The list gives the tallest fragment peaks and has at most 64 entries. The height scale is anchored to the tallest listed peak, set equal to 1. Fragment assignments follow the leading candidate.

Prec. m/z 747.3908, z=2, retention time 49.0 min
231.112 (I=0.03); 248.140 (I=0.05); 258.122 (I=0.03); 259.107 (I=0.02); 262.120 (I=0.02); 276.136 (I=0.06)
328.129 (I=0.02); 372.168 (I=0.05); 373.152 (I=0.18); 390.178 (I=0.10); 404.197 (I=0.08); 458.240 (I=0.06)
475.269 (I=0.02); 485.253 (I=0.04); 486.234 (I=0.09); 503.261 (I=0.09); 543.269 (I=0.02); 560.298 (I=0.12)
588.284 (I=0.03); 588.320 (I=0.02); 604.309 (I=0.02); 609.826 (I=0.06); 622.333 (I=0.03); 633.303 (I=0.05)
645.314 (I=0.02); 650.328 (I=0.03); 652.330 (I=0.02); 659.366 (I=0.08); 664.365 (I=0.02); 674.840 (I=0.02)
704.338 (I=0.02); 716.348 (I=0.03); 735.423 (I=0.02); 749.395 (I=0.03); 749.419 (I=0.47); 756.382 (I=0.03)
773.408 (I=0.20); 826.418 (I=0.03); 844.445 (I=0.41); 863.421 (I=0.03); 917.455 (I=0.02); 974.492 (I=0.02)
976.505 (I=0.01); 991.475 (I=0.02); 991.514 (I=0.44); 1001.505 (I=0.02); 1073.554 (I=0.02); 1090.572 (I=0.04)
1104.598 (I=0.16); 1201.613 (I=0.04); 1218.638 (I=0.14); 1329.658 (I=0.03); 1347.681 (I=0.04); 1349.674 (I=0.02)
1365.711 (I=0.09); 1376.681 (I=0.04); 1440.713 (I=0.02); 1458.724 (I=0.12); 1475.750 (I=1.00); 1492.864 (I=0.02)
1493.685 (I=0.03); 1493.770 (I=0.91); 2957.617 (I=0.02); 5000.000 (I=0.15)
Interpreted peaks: 1493.770 is prec, 991.514 is y8, 844.445 is y7, 773.408 is y6, 373.152 is b3-NH3, 1104.598 is y9, 1218.638 is y10, 560.298 is y4, 390.178 is b3, 503.261 is b4, 1365.711 is y11, 486.234 is b4-NH3, 659.366 is y5, 404.197 is y3, 609.826 is y10++, 276.136 is b2, 372.168 is b3-H2O, 248.140 is a2, 633.303 is b5-NH3, 1201.613 is y10-NH3, 1090.572 is b9, 485.253 is b4-H2O, 1329.658 is b11-H2O, 650.328 is b5, 756.382 is y6-NH3, 258.122 is b2-H2O, 622.333 is a5, 1073.554 is b9-NH3, 475.269 is a4, 974.492 is y8-NH3, 917.455 is b8-NH3, 704.338 is b6-NH3, 259.107 is b2-NH3, 674.840 is y11-NH3++, 543.269 is y4-NH3, 262.120 is internal FN
Peptide: QFNLFANVRPC(+57.02)K
Assignment confidence: 99%
Error: +4.1 ppm; Intensity explained: 61%; Backbone bonds with an ion: 9 of 11; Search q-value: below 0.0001; Residues whose order the peaks leave open: P10-K12

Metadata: The sample analysed here came from Adineta vaga. Proteins were cut into peptides with trypsin. Acquisition was done on timsTOF Pro.